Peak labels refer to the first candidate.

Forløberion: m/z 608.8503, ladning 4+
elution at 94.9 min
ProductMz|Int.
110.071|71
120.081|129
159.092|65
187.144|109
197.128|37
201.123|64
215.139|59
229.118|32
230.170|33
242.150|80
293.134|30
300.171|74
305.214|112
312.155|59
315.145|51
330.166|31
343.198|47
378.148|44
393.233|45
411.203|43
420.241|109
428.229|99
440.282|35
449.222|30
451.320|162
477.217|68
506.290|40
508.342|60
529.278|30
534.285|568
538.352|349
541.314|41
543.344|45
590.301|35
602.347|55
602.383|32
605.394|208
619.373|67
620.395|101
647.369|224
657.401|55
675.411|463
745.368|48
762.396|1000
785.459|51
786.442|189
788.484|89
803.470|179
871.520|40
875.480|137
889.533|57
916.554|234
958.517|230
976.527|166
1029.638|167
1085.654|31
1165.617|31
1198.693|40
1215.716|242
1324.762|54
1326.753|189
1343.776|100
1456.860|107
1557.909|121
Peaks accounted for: y1 +K(tmtpro) 451.320; y2 +S 538.352; y3 +H 675.411; y4 +Q 803.470; y5 +I 916.554; y6 +L 1029.638; y7 +W 1215.716; y8 +Q 1343.776; y9 +L 1456.860; y10 +T 1557.909; b1 +(tmtpro)-D 420.241; b2 +N 534.285; b3 +I 647.369; b4 +D 762.396; b5 +I 875.480; b6 +T 976.527; y3-H2O 657.401; y4-H2O 785.459; y4-NH3 786.442; y4-H2O++ 393.233; y7-NH3 1198.693; y8-NH3 1326.753; b4-NH3 745.368; b6-H2O 958.517; a2 506.290; a3 619.373; int(IT-CO) 187.144; int(IT-H2O) 197.128; int(ID-CO) 201.123; int(IT) 215.139; int(ID) 229.118; int(LQ) 242.150; int(WL) 300.171; int(DIT-H2O) 312.155; int(QW) 315.145; int(DIT) 330.166; int(TLQ) 343.198; int(LQW) 428.229; int(TLQW) 529.278; int(LQWL) 541.314; immonium H 110.071; immonium W 159.092; whole tag 305.214
First choice: (tmtpro)-DNIDITLQWLIQHSK(tmtpro)
Confidence: very high
Precursor mass error: +0.0 ppm
Explained intensity: 84%
Bonds covered: 14 of 14
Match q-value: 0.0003
Observed mass: 2431.372 Da

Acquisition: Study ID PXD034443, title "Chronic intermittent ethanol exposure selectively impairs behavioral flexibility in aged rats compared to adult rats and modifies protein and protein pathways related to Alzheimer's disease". Sample species: Rattus norvegicus. Experimental condition: material: hippocampus; time: aged (70 weeks old at start); tmt mix: ethanol gavage and water gavage rats; fraction: 13. Cleaved with trypsin. Run on Q Exactive HF.